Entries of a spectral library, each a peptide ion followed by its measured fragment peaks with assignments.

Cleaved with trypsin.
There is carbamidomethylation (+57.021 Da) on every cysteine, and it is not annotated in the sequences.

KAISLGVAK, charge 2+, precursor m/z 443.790
70.066 ... 111,
72.081 ... 262 <Imm-V>,
74.061 ... 26,
84.045 ... 32,
84.081 ... 853 <Imm-K-NH3>,
86.097 ... 392 <Imm-L/I>,
87.056 ... 14,
88.040 ... 13,
101.071 ... 15,
101.108 ... 77 <a1>,
102.055 ... 13,
104.053 ... 14,
110.071 ... 136,
120.081 ... 62,
129.066 ... 24,
129.102 ... 999 <y1-H2O>,
130.086 ... 140 <y1-NH3>,
133.043 ... 37,
133.061 ... 14,
136.075 ... 141,
141.102 ... 29,
143.118 ... 35 <int(LG-CO)>,
147.113 ... 270 <y1>,
155.118 ... 72,
157.084 ... 27,
157.133 ... 46 <int(AI-CO)>,
169.097 ... 15,
171.113 ... 29 <int(LG)>,
173.129 ... 27,
175.119 ... 87,
182.128 ... 31 <b2-H2O>,
183.113 ... 104 <b2-NH3>,
185.129 ... 22 <int(AI)>,
185.165 ... 13,
200.139 ... 121 <b2>,
201.124 ... 62 <y2-NH3>,
218.150 ... 170 <y2>,
251.102 ... 131,
255.116 ... 24,
258.144 ... 14 <int(SLG)>,
279.097 ... 27,
295.213 ... 14 <b3-H2O>,
296.197 ... 23 <b3-NH3>,
313.223 ... 32 <b3>,
317.217 ... 15 <y3>,
357.214 ... 34 <y4-NH3>,
362.164 ... 15,
374.239 ... 67 <y4>,
386.203 ... 26,
389.078 ... 39,
410.239 ... 27,
428.250 ... 15,
435.276 ... 201 <precursor-NH3 2+>,
487.325 ... 43 <y5>,
493.316 ... 14,
541.334 ... 14,
565.311 ... 46,
570.360 ... 30 <b6>,
574.356 ... 150 <y6>,
608.337 ... 48,
636.346 ... 36,
669.426 ... 49 <b7>,
687.439 ... 175 <y7>,
758.476 ... 159 <y8>
Confidence: 0.99

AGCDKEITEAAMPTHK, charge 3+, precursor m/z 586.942
129.066 ... 97 <b2>,
129.102 ... 554 <y1-H2O>,
130.086 ... 210 <y1-NH3>,
133.043 ... 106 <Imm-C(cam)>,
136.075 ... 140,
147.113 ... 451 <y1>,
171.112 ... 56,
175.090 ... 58,
175.119 ... 184,
187.070 ... 53,
200.139 ... 52,
201.123 ... 129,
213.086 ... 107 <int(TE-H2O)>,
215.138 ... 135 <int(IT)>,
223.154 ... 110,
228.134 ... 390,
231.097 ... 130 <int(TE)>,
246.180 ... 226,
251.150 ... 53,
260.196 ... 107,
266.160 ... 147 <y2-H2O>,
284.171 ... 288 <y2>,
288.202 ... 278,
289.096 ... 90 <b3>,
302.134 ... 51 <int(TEA)>,
328.221 ... 98,
341.218 ... 701,
359.264 ... 124,
362.164 ... 55,
373.677 ... 107,
378.197 ... 60 <y7 2+>,
385.219 ... 54 <y3>,
412.288 ... 133,
433.707 ... 91 <y8-H2O 2+>,
438.194 ... 51 <b8 2+>,
438.696 ... 98,
440.286 ... 143,
464.264 ... 182 <y4-H2O>,
473.307 ... 52,
482.272 ... 999 <y4>,
493.717 ... 160 <b9-H2O 2+>,
502.721 ... 186 <b9 2+>,
529.234 ... 55 <b10-H2O 2+>,
532.212 ... 56 <b5>,
538.231 ... 195,
579.306 ... 57,
595.302 ... 124 <y5-H2O>,
613.313 ... 371 <y5>,
614.308 ... 104 <y11 2+>,
661.259 ... 374 <b6>,
684.350 ... 537 <y6>,
755.387 ... 467 <y7>,
762.298 ... 53,
774.344 ... 375 <b7>,
790.387 ... 55,
857.380 ... 223 <b8-H2O>,
859.373 ... 51,
875.384 ... 185 <b8>,
884.433 ... 222 <y8>,
887.404 ... 55,
974.504 ... 51,
985.471 ... 118 <y9>,
1004.426 ... 166 <b9>,
1146.508 ... 88 <b11>
Confidence: 0.99